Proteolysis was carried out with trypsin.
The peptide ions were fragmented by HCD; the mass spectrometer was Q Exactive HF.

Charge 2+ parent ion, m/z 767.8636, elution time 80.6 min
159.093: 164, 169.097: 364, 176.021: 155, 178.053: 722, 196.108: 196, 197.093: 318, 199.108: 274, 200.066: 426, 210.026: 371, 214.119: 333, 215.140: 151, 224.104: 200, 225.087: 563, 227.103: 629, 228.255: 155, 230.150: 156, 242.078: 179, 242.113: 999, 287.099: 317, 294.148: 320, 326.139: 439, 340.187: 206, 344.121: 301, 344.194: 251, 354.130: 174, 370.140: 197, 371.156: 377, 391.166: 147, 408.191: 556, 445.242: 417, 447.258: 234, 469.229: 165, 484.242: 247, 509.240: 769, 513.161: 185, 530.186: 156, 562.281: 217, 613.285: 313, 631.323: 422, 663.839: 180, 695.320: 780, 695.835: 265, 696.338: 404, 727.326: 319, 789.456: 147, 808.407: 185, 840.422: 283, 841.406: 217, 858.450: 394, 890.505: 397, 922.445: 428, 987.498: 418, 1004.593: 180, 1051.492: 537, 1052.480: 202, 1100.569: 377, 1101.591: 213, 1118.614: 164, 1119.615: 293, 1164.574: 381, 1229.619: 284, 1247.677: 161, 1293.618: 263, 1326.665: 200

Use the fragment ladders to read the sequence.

The precursor at m/z 767.8636, charge 2+, has a neutral mass of 1533.713 Da.

y series, read from the C-terminus, starting from water plus a proton (19.018):
y2 294.148: +275.130 = tentatively F + Q, or K + M(+15.99), order unknown
y3 408.191: +114.043 = N
y4 509.240: +101.049 = T
y5 695.320: +186.080 = W
y6 808.407: +113.087 = L/I
y7 922.445: +114.038 = N
y8 1051.492: +129.047 = E
y9 1164.574: +113.082 = L/I
y10 1293.618: +129.044 = E
Intact peptide (MH+) less the final y ion: 241.10 = unidentified residues

The b series is read from the N-terminus and starts from a proton (1.007):
b? 242.113: +241.106 = unidentified residues
b? 371.156: +129.043 = E
b? 484.242: +113.086 = L/I
b? 613.285: +129.043 = E
b? 727.326: +114.041 = N
b? 840.422: +113.096 = L/I

Together the steps give {241.106}ELENLWTN{275.130}, with each open stretch written as its mass. I and L are not distinguished.

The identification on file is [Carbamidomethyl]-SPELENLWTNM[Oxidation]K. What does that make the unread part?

241.106 Da is [Carbamidomethyl]-SP, whose residues add up to 241.106.
275.130 Da is M[Oxidation]K, whose residues add up to 275.130.
Peptide mass: 1533.713 Da (calculated).

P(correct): 90%
Annotated peaks:
159.093: Imm-W
214.119: a2
224.104: b2-H2O
230.150: y2-CH4SO
242.113: b2
294.148: y2
340.187: internal PEL
344.194: y3-CH4SO
371.156: b3
391.166: y3-NH3
408.191: y3
445.242: y4-CH4SO
469.229: internal PELE
484.242: b4
509.240: y4
613.285: b5
631.323: y5-CH4SO
663.839: y11-CH4SO^2+
695.320: y5
695.835: y11^2+
696.338: y11^2+ 13C
727.326: b6
808.407: y6
840.422: b7
858.450: y7-CH4SO
922.445: y7
987.498: y8-CH4SO
1051.492: y8
1100.569: y9-CH4SO
1164.574: y9
1229.619: y10-CH4SO
1293.618: y10
1326.665: y11-CH4SO